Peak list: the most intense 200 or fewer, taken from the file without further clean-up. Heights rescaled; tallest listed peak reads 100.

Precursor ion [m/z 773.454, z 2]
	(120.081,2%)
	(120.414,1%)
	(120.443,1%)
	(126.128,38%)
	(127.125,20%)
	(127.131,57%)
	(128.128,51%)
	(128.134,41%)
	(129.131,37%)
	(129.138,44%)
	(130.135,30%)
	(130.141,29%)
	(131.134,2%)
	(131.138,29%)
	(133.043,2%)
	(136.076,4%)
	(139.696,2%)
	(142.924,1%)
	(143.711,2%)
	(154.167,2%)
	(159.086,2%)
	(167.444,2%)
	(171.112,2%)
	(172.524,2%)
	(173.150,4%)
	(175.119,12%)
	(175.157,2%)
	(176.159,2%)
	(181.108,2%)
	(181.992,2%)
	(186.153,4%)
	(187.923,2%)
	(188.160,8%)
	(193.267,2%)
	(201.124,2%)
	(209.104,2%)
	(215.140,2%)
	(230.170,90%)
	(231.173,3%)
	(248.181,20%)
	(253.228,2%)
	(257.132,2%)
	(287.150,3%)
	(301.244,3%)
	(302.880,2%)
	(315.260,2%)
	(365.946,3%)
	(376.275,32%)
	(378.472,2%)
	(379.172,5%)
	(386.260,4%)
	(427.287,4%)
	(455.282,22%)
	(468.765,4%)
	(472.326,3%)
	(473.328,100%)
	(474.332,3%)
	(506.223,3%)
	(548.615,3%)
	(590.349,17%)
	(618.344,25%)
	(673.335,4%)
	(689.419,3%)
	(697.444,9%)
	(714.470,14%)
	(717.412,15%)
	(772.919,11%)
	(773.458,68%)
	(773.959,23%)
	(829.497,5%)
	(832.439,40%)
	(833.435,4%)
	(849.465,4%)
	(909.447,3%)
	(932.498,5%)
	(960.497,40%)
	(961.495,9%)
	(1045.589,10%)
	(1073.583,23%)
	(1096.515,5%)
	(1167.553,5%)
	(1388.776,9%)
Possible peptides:
1) (tmt)-PQYVDQIPK(tmt) (0.99)
Modified residues: a TMT 6/10/11-plex tag on the N-terminus and a TMT 6/10/11-plex tag on K9
Theoretical neutral mass: 1544.8968 Da
Intensity explained: 85%
Protein: ATP-binding cassette sub-family E member 1 (ABCE1, P61221)
Organism: Homo sapiens
Ion assignments: 473.328 -> y_2 | 230.170 -> cleaved tag | 773.458 -> p^2+ | 127.131 -> reporter ion | 128.128 -> reporter ion | 129.138 -> reporter ion | 128.134 -> reporter ion | 832.439 -> b_5 | 960.497 -> b_6 | 126.128 -> reporter ion | 129.131 -> reporter ion | 376.275 -> y_1 | 130.135 -> reporter ion | 131.138 -> reporter ion | 130.141 -> reporter ion | 618.344 -> b_3 | 1073.583 -> b_7 | 773.959 -> p^2+ isotope | 455.282 -> b_2 | 127.125 -> reporter ion | 590.349 -> a_3 | 717.412 -> b_4 | 714.470 -> y_4 | 1045.589 -> a_7 | 961.495 -> b_6 isotope | 697.444 -> y_4-NH3 | 932.498 -> a_6 | 829.497 -> y_5 | 427.287 -> a_2 | 136.076 -> immonium Y | 474.332 -> y_2 isotope | 689.419 -> a_4 | 506.223 -> internal-QYVD | 231.173 -> cleaved tag isotope | 131.134 -> reporter ion

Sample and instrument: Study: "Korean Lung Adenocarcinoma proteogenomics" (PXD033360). The biological material was derived from Homo sapiens. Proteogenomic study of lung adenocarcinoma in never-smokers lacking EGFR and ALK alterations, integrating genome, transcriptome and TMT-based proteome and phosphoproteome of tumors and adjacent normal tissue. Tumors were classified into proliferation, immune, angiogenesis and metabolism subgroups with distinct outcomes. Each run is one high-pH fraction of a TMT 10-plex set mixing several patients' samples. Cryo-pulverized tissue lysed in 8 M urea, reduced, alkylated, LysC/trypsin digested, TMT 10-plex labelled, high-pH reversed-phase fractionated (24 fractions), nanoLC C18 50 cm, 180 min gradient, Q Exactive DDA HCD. Recorded for this sample: material: lung tissue; clinical group: never-smoker lung adenocarcinoma without EGFR or ALK alteration; extract: tryptic peptides, high-pH reversed-phase fraction, global proteome; fraction: 22. Digestion: trypsin. The instrument was Q Exactive, and the fragmentation method was HCD.